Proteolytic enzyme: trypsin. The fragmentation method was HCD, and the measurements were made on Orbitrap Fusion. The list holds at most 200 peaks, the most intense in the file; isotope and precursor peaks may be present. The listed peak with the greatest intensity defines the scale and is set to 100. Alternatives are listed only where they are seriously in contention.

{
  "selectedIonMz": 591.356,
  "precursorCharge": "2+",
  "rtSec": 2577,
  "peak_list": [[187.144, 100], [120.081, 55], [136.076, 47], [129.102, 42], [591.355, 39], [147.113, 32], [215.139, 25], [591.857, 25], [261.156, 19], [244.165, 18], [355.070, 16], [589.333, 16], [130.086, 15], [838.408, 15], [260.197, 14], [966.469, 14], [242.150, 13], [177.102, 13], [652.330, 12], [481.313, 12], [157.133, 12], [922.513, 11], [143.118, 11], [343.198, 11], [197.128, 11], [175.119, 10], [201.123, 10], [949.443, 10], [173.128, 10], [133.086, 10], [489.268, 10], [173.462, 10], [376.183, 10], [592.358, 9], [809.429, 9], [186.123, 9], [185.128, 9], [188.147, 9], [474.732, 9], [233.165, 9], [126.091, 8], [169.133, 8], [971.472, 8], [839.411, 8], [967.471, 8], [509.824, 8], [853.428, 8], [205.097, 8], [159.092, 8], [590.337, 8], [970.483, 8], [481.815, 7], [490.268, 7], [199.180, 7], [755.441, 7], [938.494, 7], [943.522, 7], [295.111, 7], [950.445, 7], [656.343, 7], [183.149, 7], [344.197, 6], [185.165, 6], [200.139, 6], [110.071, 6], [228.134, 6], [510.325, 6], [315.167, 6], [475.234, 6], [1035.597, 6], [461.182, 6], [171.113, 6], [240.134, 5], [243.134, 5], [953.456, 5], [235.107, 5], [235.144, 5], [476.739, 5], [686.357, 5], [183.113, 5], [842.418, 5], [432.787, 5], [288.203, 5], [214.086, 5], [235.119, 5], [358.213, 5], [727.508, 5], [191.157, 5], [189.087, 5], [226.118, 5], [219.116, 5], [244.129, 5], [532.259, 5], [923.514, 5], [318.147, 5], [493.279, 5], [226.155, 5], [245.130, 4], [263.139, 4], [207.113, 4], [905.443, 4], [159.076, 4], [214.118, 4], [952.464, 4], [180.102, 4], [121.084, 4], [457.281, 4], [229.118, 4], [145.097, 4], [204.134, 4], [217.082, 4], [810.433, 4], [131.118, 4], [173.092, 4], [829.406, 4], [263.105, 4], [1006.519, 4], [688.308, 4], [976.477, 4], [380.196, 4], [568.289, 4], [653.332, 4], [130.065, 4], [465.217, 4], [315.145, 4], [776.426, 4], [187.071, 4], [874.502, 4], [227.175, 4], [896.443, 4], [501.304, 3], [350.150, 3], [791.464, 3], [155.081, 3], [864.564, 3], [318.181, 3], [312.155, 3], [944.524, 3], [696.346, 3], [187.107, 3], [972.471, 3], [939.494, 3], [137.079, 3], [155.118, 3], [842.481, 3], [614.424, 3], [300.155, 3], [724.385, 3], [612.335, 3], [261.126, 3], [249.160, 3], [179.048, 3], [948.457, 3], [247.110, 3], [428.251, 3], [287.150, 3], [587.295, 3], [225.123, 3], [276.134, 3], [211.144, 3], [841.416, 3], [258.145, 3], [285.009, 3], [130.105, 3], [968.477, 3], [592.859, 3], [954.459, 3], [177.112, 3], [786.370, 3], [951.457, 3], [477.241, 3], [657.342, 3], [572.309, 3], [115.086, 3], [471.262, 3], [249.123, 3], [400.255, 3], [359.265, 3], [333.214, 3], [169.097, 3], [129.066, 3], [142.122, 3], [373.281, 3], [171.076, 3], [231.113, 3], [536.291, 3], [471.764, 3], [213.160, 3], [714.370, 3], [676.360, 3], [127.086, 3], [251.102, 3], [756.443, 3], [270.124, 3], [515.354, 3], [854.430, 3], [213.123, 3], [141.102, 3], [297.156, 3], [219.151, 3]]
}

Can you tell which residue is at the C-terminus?
Lysine, K.

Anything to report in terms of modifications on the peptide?
No, nothing to report.

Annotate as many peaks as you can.
147.113: y1
260.197: y2
373.281: y3
614.424: y5
727.508: y6
864.564: y7
432.787: y7 2+
481.313: y8 2+
509.824: y9 2+
318.147: b3
568.289: b5
696.346: b6
809.429: b7
922.513: b8
1035.597: b9
129.102: y1-H2O
130.086: y1-NH3
591.355: precursor 2+
110.071: Imm-H
136.076: Imm-Y
130.105: y1-H2O 13C
137.079: Imm-Y 13C
481.815: y8 2+ 13C
510.325: y9 2+ 13C
591.857: precursor 2+ 13C
592.358: precursor 2+ 13C2
592.859: precursor 2+ 13C3
810.433: b7 13C
923.514: b8 13C

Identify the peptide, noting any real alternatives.
* YGPHIQLLLK	highly likely, 85%
* YGPHIQLILK	less likely, 10%
Likely interfering peptide: TIQWYLDNK, 2+, precursor 590.80. Ions: b2 215.139, y2 261.156, b3 343.198, y3 376.183, y4 489.268, y5 652.330, y6 838.408, y7 966.469